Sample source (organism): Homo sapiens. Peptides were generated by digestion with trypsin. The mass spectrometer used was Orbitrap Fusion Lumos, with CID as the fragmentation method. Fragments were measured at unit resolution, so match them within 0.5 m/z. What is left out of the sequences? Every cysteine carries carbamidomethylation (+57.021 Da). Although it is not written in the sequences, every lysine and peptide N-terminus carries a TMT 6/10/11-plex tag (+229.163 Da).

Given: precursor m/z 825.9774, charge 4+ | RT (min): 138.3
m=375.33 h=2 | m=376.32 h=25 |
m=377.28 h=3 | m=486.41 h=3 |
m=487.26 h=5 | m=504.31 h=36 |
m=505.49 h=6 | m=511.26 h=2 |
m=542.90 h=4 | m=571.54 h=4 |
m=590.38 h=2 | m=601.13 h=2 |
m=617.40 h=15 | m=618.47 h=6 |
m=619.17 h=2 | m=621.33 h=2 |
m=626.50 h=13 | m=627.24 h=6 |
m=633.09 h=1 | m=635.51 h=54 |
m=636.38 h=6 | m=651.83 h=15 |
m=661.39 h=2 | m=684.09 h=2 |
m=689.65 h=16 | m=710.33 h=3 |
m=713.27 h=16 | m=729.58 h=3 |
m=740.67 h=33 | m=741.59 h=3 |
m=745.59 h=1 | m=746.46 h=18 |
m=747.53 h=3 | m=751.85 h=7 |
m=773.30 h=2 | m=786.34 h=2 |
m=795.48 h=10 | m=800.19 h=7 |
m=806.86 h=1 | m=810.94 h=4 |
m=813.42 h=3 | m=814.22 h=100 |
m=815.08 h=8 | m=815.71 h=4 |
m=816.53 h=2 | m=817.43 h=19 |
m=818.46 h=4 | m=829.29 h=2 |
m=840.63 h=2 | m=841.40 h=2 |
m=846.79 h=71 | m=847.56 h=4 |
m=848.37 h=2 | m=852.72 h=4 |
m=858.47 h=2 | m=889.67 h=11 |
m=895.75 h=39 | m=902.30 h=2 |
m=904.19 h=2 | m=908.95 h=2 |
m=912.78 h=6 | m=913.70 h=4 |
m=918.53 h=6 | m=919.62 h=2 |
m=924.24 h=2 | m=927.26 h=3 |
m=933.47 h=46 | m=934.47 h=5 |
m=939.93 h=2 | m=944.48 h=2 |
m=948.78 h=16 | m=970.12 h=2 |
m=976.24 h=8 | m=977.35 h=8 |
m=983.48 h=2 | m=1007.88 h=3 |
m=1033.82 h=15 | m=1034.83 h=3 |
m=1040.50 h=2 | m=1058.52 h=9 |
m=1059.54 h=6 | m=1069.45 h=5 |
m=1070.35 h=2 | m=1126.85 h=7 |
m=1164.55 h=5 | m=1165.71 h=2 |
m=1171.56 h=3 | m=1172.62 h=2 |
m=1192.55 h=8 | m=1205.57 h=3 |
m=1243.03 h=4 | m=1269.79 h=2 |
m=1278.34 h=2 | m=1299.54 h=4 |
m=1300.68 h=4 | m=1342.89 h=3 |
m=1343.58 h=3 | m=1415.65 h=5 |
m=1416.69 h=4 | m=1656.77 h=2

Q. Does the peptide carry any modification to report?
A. No.

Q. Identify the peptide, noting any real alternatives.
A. KLPVSSAQPLFPTAGLADMTAELQK [99%]

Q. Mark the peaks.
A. 376.32: y1, 377.28: y1 isotope, 487.26: y2-NH3, 504.31: y2, 505.49: y2 isotope, 617.40: y3, 626.50: b8-H2O++, 635.51: b8++, 740.67: b10++, 746.46: y4, 747.53: y4 isotope, 814.22: b11++, 817.43: y5, 818.46: y5 isotope, 918.53: y6, 919.62: y6 isotope, 948.78: b14++, 1033.82: b16++, 1126.85: b18++, 1164.55: y8, 1165.71: y8 isotope, 1269.79: b8, 1278.34: b21++, 1342.89: b22++